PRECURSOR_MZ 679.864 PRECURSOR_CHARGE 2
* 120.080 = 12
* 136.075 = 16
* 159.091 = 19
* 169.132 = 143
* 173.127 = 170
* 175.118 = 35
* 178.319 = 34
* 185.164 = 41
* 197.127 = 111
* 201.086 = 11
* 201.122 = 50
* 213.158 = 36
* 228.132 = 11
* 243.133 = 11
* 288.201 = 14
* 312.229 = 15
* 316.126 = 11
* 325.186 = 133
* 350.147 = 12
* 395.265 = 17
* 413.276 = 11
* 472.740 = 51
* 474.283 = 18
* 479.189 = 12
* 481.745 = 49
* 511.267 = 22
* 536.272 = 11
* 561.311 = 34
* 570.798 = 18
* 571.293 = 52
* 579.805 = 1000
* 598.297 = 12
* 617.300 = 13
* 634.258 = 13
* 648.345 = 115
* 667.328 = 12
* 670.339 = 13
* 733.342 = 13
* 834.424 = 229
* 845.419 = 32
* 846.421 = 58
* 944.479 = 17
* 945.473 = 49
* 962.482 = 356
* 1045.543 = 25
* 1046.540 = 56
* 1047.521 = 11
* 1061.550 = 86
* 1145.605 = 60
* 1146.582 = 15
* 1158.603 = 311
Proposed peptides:
* SIPVQWSSWLR 0.99
PTMs: none
Formula: C64H95N17O16
Share of listed intensity explained: 83%
Bond coverage: 9 of 10
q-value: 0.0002
Protein match: RHTO0S13e04544g1_1 (RHTO0S_13e04544g, A0A061BCA6)
Species: Rhodotorula toruloides
Residues whose order the peaks leave open: S1-I2
Annotated peaks:
  159.09 immonium W
  169.13 int PV-CO
  173.13 a_2
  175.12 y_1
  197.13 int PV
  201.12 b_2
  228.13 int VQ
  288.20 y_2
  325.19 int PVQ
  472.74 y_7-H2O++
  474.28 y_3
  481.75 y_7++
  511.27 int PVQW
  561.31 y_4
  570.80 y_9-H2O++
  571.29 y_9-NH3++
  579.81 y_9++
  598.30 int PVQWS
  648.35 y_5
  834.42 y_6
  944.48 y_7-H2O
  962.48 y_7
  1061.55 y_8
  1158.60 y_9

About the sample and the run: Species listed for the study: Yarrowia lipolytica and Rhodotorula toruloides. Recorded for this sample: strain: IFO0880; material: cells; method: label-free data-dependent acquisition, Orbitrap Fusion Lumos. Digested with trypsin. Fragmented by HCD.